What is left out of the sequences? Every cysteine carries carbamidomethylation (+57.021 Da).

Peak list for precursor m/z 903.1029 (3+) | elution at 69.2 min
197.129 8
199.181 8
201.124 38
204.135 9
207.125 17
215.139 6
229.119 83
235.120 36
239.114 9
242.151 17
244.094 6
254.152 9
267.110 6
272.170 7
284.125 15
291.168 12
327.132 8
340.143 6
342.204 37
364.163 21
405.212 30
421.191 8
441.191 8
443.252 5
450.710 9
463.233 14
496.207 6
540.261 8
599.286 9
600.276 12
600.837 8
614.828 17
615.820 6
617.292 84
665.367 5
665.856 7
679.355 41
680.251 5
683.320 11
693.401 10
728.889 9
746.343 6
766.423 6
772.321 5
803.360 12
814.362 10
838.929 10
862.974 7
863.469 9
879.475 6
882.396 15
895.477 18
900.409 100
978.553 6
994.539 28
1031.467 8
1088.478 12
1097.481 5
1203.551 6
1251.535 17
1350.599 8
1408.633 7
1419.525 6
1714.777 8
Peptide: VEIITHW[Oxidation]VPHEVYGMPGEPDNSGK
Match confidence: fairly confident
Molecular formula: C121H179N31O38S | Intensity explained: 80% | Bonds covered: 17 of 23 | Cleavage: one end was not made by the enzyme | Residues whose order the peaks leave open: V1-E2, I4-H6, P9-H10, P19-D20, G23-K24
Fragment annotation: [(197.129, "VP internal"), (201.124, "a2+"), (204.135, "y2+"), (207.125, "PH-CO internal"), (215.139, "IT internal"), (229.119, "b2+"), (235.120, "PH internal"), (239.114, "TH internal"), (267.110, "HE internal"), (284.125, "PGE internal"), (291.168, "y3+"), (327.132, "PDN internal"), (340.143, "HW[Oxidation] internal"), (342.204, "b3+"), (364.163, "PHE internal"), (405.212, "y4+"), (441.191, "THW[Oxidation] internal"), (450.710, "y9++"), (463.233, "VPHE internal"), (496.207, "PGEPD internal"), (540.261, "THW[Oxidation]V internal"), (599.286, "y6-H2O+"), (614.828, "b10++"), (617.292, "y6+"), (679.355, "b11++"), (683.320, "PHEVYG internal"), (693.401, "b6+"), (728.889, "b12++"), (746.343, "y7+"), (803.360, "y8+"), (838.929, "b14++"), (882.396, "y9-H2O+"), (895.477, "b7+"), (900.409, "y9+"), (994.539, "b8+"), (1088.478, "y11+"), (1251.535, "y12+"), (1350.599, "y13+")]

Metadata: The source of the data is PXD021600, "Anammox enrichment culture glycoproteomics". The study's record names Candidatus Kuenenia stuttgartensis and Candidatus Brocadia sapporoensis. Conditions of this sample: material: enrichment culture biomass. Digestion: trypsin. Acquisition details: instrument Q Exactive, fragmentation HCD.